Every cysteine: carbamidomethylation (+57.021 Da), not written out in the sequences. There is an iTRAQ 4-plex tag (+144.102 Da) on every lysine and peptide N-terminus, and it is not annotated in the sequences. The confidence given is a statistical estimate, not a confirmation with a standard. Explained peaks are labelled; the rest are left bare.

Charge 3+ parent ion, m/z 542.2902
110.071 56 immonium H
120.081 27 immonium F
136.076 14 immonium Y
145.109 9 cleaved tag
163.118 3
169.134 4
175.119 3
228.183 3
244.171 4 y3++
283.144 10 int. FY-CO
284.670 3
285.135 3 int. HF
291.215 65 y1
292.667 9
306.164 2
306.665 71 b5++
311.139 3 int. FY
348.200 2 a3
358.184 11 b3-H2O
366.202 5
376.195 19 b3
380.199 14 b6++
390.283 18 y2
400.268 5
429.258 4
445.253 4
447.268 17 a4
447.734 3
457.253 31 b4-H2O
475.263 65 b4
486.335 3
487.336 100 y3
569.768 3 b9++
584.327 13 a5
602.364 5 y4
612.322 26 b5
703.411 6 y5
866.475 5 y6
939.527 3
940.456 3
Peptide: SGSVHFYTDPVK
Reliability: 99%
Elemental formula: C69[13C]6H113N17[15N]2O21
Precursor error: -0.8 ppm
Bonds covered: 9 of 11
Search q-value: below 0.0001
Precursor neutral mass: 1623.849 Da
Order not fixed by the main ion series: S1-S3

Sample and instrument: The biological source of the sample is Mus musculus. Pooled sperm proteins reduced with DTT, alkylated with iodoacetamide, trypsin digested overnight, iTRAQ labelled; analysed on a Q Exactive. The sample: material: sperm; itraq mix: Cmtm4 knockout and wild type. Proteolysis: trypsin. The peptides were measured on Q Exactive.